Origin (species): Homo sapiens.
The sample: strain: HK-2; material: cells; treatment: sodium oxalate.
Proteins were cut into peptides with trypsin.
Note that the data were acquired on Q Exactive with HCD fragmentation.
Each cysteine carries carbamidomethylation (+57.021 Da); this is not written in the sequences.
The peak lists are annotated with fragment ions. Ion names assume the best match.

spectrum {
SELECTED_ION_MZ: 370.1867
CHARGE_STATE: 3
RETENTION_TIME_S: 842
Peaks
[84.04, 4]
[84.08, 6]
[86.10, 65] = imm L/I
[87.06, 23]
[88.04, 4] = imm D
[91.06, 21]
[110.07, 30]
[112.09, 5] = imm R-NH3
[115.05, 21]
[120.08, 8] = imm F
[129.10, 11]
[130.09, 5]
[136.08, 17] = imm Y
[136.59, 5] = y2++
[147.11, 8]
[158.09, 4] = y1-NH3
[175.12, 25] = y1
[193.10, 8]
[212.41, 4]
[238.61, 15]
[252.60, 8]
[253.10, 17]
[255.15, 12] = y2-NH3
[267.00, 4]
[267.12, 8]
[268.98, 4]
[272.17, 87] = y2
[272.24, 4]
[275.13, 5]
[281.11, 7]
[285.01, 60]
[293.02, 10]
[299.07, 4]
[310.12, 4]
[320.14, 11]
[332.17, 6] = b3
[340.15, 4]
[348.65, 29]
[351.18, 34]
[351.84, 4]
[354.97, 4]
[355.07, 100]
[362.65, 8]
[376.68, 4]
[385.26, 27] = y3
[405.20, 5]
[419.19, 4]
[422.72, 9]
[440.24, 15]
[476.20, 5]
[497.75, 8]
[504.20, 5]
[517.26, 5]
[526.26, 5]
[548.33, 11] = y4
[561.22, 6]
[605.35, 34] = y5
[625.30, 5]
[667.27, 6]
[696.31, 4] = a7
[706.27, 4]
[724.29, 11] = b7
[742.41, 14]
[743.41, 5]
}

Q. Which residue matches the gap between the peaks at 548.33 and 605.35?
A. Here the gap is 57.02, a match for glycine (G) with its residue mass of 57.02.

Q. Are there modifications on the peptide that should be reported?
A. No, nothing to report.

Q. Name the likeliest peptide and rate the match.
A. FSPDGGYIPR (confidence 90%)

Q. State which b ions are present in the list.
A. b3 and b7.

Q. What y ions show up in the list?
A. y1, y2, y3, y4 and y5.

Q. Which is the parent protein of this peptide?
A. Thioredoxin domain-containing protein 12 (TXNDC12, O95881), residues 105 to 114.